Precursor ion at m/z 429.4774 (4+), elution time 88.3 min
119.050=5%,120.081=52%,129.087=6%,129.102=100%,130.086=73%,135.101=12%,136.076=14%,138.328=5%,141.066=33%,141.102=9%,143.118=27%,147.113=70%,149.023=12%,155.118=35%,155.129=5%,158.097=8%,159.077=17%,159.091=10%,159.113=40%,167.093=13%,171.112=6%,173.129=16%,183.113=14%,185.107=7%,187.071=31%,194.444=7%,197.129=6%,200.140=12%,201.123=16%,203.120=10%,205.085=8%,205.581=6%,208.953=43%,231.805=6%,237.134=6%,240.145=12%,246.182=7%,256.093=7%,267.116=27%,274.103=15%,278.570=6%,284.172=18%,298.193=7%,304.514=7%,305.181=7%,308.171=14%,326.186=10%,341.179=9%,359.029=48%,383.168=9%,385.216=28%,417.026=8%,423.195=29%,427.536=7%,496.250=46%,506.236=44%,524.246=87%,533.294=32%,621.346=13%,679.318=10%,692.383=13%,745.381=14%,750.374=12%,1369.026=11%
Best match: (+57.02)-LHDTIGESLAHVTHK
Match confidence: good
Elemental formula: C74H119N23O24 | Theoretical neutral mass: 1713.8798 Da | Mass error: +0.4 ppm | Share of listed intensity explained: 46%
Peak identities:
147.113 y1
284.172 y2
385.216 y3
621.346 y5
692.383 y6
171.112 b1
308.171 b2
423.195 b3
524.246 b4
129.102 y1-18
130.086 y1-17
506.236 b4-18
143.118 a1
496.250 a4
256.093 int GES-18
274.103 int GES

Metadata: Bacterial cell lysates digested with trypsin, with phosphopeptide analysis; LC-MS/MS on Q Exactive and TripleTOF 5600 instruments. Experimental condition: organism: Helicobacter pylori. The peptides result from digestion with trypsin.